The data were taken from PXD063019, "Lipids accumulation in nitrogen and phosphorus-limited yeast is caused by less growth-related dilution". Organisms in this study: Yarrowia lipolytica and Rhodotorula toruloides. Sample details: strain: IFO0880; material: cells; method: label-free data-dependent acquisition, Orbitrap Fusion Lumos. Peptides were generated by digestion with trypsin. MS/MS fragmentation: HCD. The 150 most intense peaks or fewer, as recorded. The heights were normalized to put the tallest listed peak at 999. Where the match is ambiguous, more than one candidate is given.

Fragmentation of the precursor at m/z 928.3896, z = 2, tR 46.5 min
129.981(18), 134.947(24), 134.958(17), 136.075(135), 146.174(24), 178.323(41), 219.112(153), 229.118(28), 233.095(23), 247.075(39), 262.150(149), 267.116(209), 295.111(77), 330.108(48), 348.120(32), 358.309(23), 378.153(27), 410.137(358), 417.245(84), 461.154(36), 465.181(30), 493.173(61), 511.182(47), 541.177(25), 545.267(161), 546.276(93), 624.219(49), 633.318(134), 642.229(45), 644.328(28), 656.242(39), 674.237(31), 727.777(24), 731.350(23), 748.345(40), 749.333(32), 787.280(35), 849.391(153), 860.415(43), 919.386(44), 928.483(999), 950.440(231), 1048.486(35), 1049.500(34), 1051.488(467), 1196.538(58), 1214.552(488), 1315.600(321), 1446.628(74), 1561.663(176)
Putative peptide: YMDMTYTTTDSEGNVK
How sure: confident
Formula: C77H118N18O31S2 | Calculated mass: 1854.7652 Da | Mass error: -0.3 ppm | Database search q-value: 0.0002 | Source protein: Fatty acid synthase subunit alpha (FGENESH: predicted gene_1.360, A0A0K3C4G6) | Protein's organism: Rhodotorula toruloides | Order not shown by the fragments: Y1-M2, S11-E12, G13-K16
Annotated peaks: [(136.075, "imm. Y"), (233.095, "int MT"), (247.075, "int MD"), (267.116, "a2"), (295.111, "b2"), (330.108, "int DMT-H2O"), (348.120, "int DMT"), (410.137, "b3"), (417.245, "y4"), (511.182, "int DMTY"), (541.177, "b4"), (624.219, "b5-H2O"), (633.318, "y6"), (642.229, "b5"), (748.345, "y7"), (787.280, "b6-H2O"), (849.391, "y8"), (919.386, "precursor-H2O++"), (950.440, "y9"), (1051.488, "y10"), (1196.538, "y11-H2O"), (1214.552, "y11"), (1315.600, "y12"), (1446.628, "y13"), (1561.663, "y14")]